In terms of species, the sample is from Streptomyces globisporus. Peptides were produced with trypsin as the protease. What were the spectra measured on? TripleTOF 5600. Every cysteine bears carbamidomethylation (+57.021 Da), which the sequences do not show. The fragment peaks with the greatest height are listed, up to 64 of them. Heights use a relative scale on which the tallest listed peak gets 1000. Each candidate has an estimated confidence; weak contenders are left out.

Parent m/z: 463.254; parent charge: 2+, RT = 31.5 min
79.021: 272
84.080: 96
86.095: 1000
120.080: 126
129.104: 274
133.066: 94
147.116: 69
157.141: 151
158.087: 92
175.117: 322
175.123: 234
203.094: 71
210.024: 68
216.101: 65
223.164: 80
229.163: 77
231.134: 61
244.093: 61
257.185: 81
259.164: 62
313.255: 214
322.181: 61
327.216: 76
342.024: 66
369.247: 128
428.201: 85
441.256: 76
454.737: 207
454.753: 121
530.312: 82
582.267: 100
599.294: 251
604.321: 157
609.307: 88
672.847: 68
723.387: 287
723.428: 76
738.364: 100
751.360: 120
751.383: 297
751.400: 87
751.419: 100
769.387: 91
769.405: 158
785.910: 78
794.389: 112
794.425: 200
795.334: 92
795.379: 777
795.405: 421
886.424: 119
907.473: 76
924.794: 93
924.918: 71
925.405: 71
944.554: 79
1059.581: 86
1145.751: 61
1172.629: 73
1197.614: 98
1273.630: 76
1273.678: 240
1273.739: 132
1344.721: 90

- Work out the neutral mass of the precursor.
  924.493 Da = 2 × (m/z − 1.00728).

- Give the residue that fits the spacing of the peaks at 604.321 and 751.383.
  Between the peaks lies a gap of 147.062, matching phenylalanine (F), for which the residue mass is 147.068.

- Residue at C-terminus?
  R, arginine.

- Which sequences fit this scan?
  #1 IGRNYFR, strong, 90%

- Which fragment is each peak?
  imm. L/I 86.095, imm. F 120.080, y_1 175.117, y_2 322.181, b_3 327.216, b_4 441.256, parent-NH3(2+) 454.737, y_4-NH3 582.267, y_4 599.294, b_5 604.321, a_6 723.387, y_5-NH3 738.364, b_6 751.383, y_6-NH3 795.379

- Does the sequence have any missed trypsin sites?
  Yes: after R3 (1 in all).